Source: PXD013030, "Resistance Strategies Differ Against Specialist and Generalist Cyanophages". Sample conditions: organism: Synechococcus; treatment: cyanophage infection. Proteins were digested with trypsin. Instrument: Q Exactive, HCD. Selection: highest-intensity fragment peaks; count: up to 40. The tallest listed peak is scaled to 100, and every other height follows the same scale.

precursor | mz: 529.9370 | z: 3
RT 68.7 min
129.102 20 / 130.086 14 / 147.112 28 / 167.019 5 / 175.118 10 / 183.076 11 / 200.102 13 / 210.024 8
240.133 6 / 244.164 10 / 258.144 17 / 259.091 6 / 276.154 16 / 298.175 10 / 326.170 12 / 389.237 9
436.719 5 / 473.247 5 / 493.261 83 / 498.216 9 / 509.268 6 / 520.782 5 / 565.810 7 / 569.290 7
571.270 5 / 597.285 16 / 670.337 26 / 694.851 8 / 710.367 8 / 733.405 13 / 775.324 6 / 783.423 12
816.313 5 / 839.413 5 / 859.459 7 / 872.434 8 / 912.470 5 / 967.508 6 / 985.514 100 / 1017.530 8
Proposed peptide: AQEELSAAQQK[Carbamidomethyl]AEK (unlikely)
Observed mass: 1586.789 Da
Annotated peaks: 129.10 y1-H2O; 130.09 y1-NH3; 147.11 y1; 183.08 b2-NH3; 200.10 b2; 258.14 y2-H2O; 276.15 y2; 509.27 y9^2; 565.81 y10^2; 571.27 b5; 694.85 y12^2; 859.46 y7; 1017.53 y9